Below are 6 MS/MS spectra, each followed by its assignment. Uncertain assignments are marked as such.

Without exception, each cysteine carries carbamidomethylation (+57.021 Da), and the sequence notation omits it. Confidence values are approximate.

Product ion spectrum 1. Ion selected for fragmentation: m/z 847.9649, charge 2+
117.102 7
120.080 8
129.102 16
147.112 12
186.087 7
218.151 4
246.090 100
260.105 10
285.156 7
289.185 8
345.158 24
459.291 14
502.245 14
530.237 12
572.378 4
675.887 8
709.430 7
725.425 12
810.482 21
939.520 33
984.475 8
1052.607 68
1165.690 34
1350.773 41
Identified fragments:
- y(1) +K, 147.11
- y(2) +A, 218.15
- y(3) +A, 289.19
- y(5) +GL, 459.29
- y(6) +L, 572.38
- y(7) +H, 709.43
- y(8) +T, 810.48
- y(9) +E, 939.52
- y(10) +L, 1052.61
- y(11) +I, 1165.69
- y(13) +GQ, 1350.77
- y(13)++, 675.89
- y(14)++ +V, 725.43
- b(2) +MN, 246.09
- b(3) +V, 345.16
- b(5) +GQ, 530.24
- y(1)-H2O, 129.10
- a(5), 502.25
- int. GQ, 186.09
- int. VGQ, 285.16
Leading candidate: MNVGQILETHLGLAAK
Chance of being right: 99%
Also possible: -
Matched intensity: 93%; Protein's organism: Pseudomonas putida

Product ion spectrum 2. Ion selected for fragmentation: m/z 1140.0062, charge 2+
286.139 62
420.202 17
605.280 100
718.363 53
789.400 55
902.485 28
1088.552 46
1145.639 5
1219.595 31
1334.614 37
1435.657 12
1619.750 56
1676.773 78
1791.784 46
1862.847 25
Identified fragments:
- y(3) +NMR, 420.20
- y(5) +GQ, 605.28
- y(6) +L, 718.36
- y(7) +A, 789.40
- y(8) +L, 902.49
- y(10) +GE, 1088.55
- y(11) +M, 1219.60
- y(12) +D, 1334.61
- y(13) +T, 1435.66
- y(15) +PS, 1619.75
- y(16) +G, 1676.77
- y(17) +D, 1791.78
- y(18) +A, 1862.85
- b(3) +GDI, 286.14
Leading candidate: GDIMADGPSTDMGELALGQNMR
Chance of being right: 99%
Also possible: -
Matched intensity: 99%; Protein's organism: Pseudomonas putida

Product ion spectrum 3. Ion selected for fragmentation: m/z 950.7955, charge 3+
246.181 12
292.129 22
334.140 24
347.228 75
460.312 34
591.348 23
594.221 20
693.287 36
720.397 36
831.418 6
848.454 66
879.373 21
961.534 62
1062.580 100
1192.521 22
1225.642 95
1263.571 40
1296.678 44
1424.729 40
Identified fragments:
- y(2) +VK, 246.18
- y(3) +T, 347.23
- y(4) +L, 460.31
- y(5) +M, 591.35
- y(6) +E, 720.40
- y(7) +Q, 848.45
- y(8) +L, 961.53
- y(9) +T, 1062.58
- y(10) +Y, 1225.64
- y(11) +A, 1296.68
- y(13) +GA, 1424.73
- b(3) +FGE, 334.14
- b(5) +ME, 594.22
- b(6) +V, 693.29
- b(7) +W, 879.37
- b(10) +ALE, 1192.52
- b(11) +A, 1263.57
- y(7)-NH3, 831.42
- int. AYG, 292.13
Leading candidate: FGEMEVWALEAYGAAYTLQEMLTVK
Chance of being right: 99%
Also possible: -
Matched intensity: 100%; Protein's organism: Pseudomonas putida

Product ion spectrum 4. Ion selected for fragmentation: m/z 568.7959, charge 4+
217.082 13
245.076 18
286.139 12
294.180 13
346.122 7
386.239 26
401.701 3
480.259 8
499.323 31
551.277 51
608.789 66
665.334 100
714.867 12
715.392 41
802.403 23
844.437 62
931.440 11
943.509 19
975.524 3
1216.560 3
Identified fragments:
- y(2) +FK, 294.18
- y(3) +W, 480.26
- y(5) +GQ, 665.33
- y(6) +H, 802.40
- y(6)++, 401.70
- y(7) +E, 931.44
- y(9)++ +GL, 551.28
- y(10) +D, 1216.56
- y(10)++, 608.79
- y(12)++ +VL, 714.87
- b(4), 386.24
- b(5) +I, 499.32
- b(7) +TD, 715.39
- b(8) +E, 844.44
- b(9) +V, 943.51
- int. TD, 217.08
- int. DE, 245.08
- int. LDG, 286.14
- int. TDE, 346.12
Leading candidate: KGTVITDEVLDGLEHGQWFK
Chance of being right: 99%
Also possible: -
Matched intensity: 99%; Protein's organism: Pseudomonas putida

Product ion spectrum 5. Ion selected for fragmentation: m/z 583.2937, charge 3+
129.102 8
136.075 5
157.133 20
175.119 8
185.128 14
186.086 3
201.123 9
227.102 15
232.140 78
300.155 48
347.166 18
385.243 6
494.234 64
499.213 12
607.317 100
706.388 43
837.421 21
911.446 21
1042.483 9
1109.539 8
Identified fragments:
- y(1) +R, 175.12
- y(2) +G, 232.14
- y(3) +D, 347.17
- y(4) +F, 494.23
- y(5) +L, 607.32
- y(6) +V, 706.39
- y(7) +M, 837.42
- y(10) +SGQ, 1109.54
- b(2) +LA, 185.13
- b(3) +D, 300.16
- b(9), 911.45
- b(10) +M, 1042.48
- a(2), 157.13
- int. GQ, 186.09
- int. PE, 227.10
- int. PESGQ, 499.21
Leading candidate: LADLPESGQMVLFDGR
Chance of being right: 99%
Also possible: -
Matched intensity: 94%; Protein's organism: Pseudomonas putida

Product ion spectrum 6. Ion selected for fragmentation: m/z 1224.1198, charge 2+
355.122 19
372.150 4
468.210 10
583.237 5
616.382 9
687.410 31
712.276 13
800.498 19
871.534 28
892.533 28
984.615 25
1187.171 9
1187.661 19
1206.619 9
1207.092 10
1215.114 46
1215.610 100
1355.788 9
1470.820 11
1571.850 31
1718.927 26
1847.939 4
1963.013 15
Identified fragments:
- y(5), 616.38
- y(6) +A, 687.41
- y(7) +L, 800.50
- y(8) +A, 871.53
- y(9) +L, 984.62
- y(12) +EEI, 1355.79
- y(13) +D, 1470.82
- y(14) +T, 1571.85
- y(15) +F, 1718.93
- y(16) +E, 1847.94
- y(17) +D, 1963.01
- b(3) +QEN, 372.15
- b(3)-NH3, 355.12
- b(4)-NH3, 468.21
- b(5)-NH3, 583.24
- b(6)-NH3, 712.28
- parent-H2O++, 1215.11
- parent-NH3++, 1215.61
Leading candidate: QENLDEFTDEEILALANNLKK
Chance of being right: 50%
Also possible: QENLDEFTDEEIIALANNLKK - 50%
The I/L forms fit the peaks equally well.

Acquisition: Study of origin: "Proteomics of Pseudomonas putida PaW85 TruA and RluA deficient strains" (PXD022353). Sample from Pseudomonas putida KT2440. The protein sample was treated with trypsin for digestion. The spectra were recorded on LTQ Orbitrap XL.